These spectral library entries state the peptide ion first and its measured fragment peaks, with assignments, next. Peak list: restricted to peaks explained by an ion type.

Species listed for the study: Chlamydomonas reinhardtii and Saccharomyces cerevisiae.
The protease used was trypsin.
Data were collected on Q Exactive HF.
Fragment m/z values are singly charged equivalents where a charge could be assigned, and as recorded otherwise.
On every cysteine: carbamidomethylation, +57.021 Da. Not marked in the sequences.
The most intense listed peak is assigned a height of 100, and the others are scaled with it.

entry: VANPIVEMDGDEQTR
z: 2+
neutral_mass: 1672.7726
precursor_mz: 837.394
mass/charge;Abund;Ion
1179.495;100;y(10)
1080.420;83;y(9)
951.384;45;y(8)
820.345;35;y(7)
705.317;33;y(6)
183.150;30;int(PI-28)
1389.639;28;y(12)
211.144;24;int(PI)
533.266;23;y(4)
175.119;20;y(1)
285.155;18;b(3)
171.114;17;b(2)
1062.410;13;y(9)-18
325.187;13;int(NPI)
310.211;12;int(PIV)
373.133;9;int(DEQ)
1292.582;8;y(11)
382.209;8;b(4)
143.118;8;a(2)
495.292;8;b(5)
439.257;8;int(PIVE)
How sure: secure, 99%